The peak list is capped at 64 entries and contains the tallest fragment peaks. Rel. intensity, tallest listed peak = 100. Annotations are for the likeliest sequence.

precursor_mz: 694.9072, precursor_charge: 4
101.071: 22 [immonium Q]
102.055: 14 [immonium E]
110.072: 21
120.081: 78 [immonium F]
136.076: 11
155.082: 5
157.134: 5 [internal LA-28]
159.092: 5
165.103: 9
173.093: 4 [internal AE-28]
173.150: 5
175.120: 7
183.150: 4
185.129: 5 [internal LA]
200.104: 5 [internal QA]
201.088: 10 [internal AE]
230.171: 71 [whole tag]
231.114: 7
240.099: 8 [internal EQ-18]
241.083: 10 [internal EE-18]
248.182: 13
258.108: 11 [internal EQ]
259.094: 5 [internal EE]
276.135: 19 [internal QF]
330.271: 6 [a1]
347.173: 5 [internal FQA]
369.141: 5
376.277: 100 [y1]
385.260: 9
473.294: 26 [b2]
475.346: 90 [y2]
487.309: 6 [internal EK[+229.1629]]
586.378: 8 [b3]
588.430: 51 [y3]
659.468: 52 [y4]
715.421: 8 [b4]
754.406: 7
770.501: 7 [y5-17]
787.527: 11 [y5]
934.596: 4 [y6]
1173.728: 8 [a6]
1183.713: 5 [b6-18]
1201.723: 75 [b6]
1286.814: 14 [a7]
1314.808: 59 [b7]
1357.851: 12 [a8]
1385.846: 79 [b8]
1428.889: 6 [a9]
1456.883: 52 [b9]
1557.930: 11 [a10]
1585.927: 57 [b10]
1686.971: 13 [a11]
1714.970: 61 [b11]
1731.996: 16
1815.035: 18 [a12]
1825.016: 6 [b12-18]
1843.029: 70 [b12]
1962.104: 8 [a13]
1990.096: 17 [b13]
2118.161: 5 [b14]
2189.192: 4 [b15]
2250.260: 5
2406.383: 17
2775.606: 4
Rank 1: K[+229.1629]DLEEK[+229.1629]LAAEEQFQALVK[+229.1629] - very strong, 98%
Monoisotopic mass: 2775.5991 Da; Precursor error: +0.2 ppm; Share of listed intensity explained: 89%; Backbone bonds with an ion: 15 of 17; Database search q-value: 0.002; Order not shown by the fragments: K1-D2, E5-K6

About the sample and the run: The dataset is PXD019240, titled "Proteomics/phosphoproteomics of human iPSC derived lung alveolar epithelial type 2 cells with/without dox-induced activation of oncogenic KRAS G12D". The material is from Homo sapiens. The sample: strain: iPSC line with NKX2-1 GFP and SFTPC tdTomato reporters; material: iPSC-derived alveolar epithelial type 2 cells; genotype: doxycycline-inducible KRAS G12D in AAVS1; extract: whole proteome; tmt mix: doxycycline vs vehicle. The protease used was trypsin. Mass spectrometer: Q Exactive HF-X. Fragment m/z values are singly charged equivalents where a charge could be assigned, and as recorded otherwise.